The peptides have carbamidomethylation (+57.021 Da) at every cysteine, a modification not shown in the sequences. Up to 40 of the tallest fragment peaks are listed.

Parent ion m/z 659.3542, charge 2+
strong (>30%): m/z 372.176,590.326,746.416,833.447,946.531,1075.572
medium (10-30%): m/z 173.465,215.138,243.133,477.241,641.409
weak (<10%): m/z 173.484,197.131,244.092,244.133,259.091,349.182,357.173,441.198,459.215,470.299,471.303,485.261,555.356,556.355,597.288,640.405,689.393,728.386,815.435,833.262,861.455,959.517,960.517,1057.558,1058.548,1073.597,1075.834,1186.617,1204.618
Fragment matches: 349.182 = y3 +SSR | 477.241 = y4 +Q | 590.326 = y5 +I | 689.393 = y6 +V | 746.416 = y7 +G | 833.447 = y8 +S | 946.531 = y9 +L | 1075.572 = y10 +E | 1204.618 = y11 +E | 243.133 = b2 +IE | 372.176 = b3 +E | 485.261 = b4 +L | 728.386 = b7 +SGV | 815.435 = y8-H2O | 1057.558 = y10-H2O | 1058.548 = y10-NH3 | 215.138 = a2 | 259.091 = internal-EE
Proposed peptides:
1. IEELSGVIQSSR, very high, 99%
Modified residues: none; Theoretical neutral mass: 1316.6936 Da; Explained intensity: 76%; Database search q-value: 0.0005; Source protein: 60S ribosomal protein L36 (rpl36a, B6K1L0); Residues: 88-99; Precursor neutral mass: 1316.694 Da

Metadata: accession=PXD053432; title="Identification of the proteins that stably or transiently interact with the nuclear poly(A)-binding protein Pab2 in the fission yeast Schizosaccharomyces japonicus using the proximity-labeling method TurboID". The material is from Schizosaccharomyces japonicus. Experimental condition: material: vegetative cells; genotype: parental strain (untagged); treatment: no bait (parental control); extract: streptavidin enrichment of biotinylated proteins. The proteins underwent trypsin digestion. Recorded with HCD fragmentation (instrument: Orbitrap Fusion).